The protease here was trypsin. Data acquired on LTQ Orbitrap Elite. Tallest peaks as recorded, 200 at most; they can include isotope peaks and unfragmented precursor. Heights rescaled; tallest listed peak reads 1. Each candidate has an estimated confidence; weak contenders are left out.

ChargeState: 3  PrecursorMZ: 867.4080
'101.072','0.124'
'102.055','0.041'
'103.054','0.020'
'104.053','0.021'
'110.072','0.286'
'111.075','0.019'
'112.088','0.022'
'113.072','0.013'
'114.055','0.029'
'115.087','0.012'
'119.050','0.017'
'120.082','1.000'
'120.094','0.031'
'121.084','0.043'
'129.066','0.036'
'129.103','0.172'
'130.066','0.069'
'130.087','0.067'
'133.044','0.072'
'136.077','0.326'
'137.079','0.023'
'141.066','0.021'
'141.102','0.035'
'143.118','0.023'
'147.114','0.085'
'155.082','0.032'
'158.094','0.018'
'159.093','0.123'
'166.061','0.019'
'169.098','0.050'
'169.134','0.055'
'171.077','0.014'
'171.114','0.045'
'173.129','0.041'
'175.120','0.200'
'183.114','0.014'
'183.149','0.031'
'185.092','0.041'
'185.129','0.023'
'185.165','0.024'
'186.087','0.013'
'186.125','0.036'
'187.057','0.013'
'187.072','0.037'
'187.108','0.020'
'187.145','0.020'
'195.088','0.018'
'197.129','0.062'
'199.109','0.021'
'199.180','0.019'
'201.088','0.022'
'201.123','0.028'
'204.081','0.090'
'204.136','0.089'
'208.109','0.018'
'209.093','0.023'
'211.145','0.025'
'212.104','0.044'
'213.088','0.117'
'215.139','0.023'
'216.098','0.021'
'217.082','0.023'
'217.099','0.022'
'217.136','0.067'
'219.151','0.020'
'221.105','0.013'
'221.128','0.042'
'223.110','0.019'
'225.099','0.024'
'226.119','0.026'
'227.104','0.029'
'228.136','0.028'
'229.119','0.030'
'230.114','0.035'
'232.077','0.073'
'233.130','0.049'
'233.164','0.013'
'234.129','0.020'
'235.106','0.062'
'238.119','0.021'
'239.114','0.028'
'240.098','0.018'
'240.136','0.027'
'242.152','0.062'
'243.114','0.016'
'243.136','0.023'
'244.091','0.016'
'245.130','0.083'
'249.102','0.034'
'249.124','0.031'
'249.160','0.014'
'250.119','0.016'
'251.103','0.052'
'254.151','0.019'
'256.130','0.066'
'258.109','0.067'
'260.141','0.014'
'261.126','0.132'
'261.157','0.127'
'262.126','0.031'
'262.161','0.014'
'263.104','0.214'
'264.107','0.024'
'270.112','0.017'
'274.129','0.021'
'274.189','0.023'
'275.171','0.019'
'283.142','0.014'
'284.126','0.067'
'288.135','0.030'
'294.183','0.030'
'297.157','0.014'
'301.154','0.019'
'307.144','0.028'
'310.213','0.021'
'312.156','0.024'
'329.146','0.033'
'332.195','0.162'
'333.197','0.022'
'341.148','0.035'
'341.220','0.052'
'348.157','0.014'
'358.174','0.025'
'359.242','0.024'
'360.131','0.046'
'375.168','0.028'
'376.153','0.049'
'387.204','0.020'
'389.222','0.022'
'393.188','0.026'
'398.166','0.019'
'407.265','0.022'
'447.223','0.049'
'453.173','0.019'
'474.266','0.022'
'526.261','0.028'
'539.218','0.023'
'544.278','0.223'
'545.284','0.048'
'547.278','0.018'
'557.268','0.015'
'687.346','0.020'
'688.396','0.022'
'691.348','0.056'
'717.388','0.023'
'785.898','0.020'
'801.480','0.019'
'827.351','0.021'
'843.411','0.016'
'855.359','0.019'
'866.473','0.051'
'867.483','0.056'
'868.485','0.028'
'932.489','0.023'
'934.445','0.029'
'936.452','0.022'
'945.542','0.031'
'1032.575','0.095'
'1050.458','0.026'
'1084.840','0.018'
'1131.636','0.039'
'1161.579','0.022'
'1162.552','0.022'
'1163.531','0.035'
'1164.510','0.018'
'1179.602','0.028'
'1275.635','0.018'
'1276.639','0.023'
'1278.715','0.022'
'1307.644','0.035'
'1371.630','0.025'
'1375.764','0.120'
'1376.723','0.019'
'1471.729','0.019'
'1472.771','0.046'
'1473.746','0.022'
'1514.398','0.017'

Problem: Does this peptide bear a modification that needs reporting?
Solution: Yes, report acetylation on the N-terminus.

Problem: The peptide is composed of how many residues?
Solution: Number of residues: 23.

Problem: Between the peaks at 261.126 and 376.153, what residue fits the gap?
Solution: They sit 115.027 apart, and that matches aspartate (D) (residue mass 115.027).

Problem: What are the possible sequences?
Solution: (+42.01)-AFDYGEEHGPHTWVLQFPDAGGK - confident

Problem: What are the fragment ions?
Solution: 120.082 is Imm-F | 136.077 is Imm-Y | 110.072 is Imm-H | 544.278 is y_6 | 263.104 is int FD | 129.103 is y_1-18 | 332.195 is y_4 | 261.126 is b_2 | 261.157 is y_3 | 101.072 is Imm-Q | 159.093 is Imm-W | 213.088 is int PD | 204.136 is y_2 | 147.114 is y_1 | 245.130 is int FP | 130.087 is y_1-17 | 284.126 is int PDA | 217.136 is int FP-28 | 242.152 is int LQ | 691.348 is y_7 | 341.220 is int VLQ | 447.223 is y_5 | 233.130 is a_2 | 376.153 is b_3 | 545.284 is y_6 M+1 | 121.084 is Imm-F M+1 | 185.092 is int PD-28 | 102.055 is Imm-E | 187.072 is int GE | 129.066 is int AG | 186.125 is y_2-18 | 341.148 is int PDAG | 155.082 is int GP | 262.126 is b_2 M+1 | 288.135 is int TW | 114.055 is b_1 | 239.114 is int HT | 526.261 is y_6-18 | 393.188 is int GPHT | 264.107 is int FD M+1 | 137.079 is Imm-Y M+1 | 539.218 is b_4 | 932.489 is y_9 | 333.197 is y_4 M+1 | 389.222 is int LQF | 187.108 is y_2-17 | 387.204 is int TWV | 111.075 is Imm-H M+1 | 453.173 is int GEEH | 195.088 is int HG | 243.114 is b_2-18 | 260.141 is int TW-28 | 262.161 is y_3 M+1 | 348.157 is a_3 | 186.087 is int AGG | 221.105 is int HT-18
Looks chimeric with: C(+57.02)AQPFVSGSILTALDR, charge 2, m/z 867.95; its peaks: 175.120 is y_1 | 232.077 is b_2 | 945.542 is y_9 | 1032.575 is y_10 | 1278.715 is y_12 | 1375.764 is y_13